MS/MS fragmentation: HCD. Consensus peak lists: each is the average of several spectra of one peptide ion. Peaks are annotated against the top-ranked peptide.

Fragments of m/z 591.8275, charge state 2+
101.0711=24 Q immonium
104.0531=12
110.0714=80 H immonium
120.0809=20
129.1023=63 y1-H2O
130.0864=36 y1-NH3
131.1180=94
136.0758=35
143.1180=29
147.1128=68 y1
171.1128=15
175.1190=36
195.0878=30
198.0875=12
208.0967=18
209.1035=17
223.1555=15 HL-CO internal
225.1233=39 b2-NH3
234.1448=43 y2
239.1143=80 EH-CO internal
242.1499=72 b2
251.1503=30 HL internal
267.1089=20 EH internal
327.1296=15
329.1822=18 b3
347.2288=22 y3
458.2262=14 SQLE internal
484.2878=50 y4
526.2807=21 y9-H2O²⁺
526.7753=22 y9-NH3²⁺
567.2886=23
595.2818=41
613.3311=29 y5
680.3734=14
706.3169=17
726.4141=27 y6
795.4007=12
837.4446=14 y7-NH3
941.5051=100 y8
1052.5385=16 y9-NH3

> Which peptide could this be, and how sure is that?
IQSQLEHLSK 0.99

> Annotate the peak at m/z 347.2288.
m/z: 347.2288 | Ion: y3 | Description: the last 3 residues (LSK), charge 1+